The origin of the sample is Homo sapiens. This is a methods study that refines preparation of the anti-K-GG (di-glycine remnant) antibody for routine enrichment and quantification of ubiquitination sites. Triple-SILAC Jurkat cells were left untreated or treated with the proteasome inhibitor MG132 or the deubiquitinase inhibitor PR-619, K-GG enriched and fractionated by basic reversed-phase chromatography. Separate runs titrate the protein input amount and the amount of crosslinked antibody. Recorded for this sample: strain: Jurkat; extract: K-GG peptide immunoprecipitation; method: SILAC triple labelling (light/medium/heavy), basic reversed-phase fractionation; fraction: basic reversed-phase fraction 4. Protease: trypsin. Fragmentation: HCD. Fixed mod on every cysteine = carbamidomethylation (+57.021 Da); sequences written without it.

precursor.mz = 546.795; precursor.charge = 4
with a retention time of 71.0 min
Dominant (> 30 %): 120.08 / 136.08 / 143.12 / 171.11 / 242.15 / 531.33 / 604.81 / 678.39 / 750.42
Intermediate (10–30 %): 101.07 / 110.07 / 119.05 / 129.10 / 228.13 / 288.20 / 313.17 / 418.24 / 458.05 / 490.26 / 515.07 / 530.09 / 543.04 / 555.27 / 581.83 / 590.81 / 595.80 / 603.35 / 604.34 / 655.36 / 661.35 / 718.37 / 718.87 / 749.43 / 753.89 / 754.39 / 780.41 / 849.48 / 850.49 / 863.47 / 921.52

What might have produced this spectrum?
KRQPDSYFSVLNAFIDRK
P(correct): 99%

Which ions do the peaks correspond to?
101.07  immonium Q
120.08  immonium F
129.10  y1-H2O
136.08  immonium Y
228.13  int(LN)
313.17  b5++
418.24  y3
531.33  y4
555.27  b9++
581.83  y10++
595.80  b10-H2O++
604.81  b10++
655.36  y11++
661.35  b11++
678.39  y5
718.37  b12++
718.87  b12++ isotope
749.43  y6
753.89  b13++
754.39  b13++ isotope
780.41  y13++
863.47  y7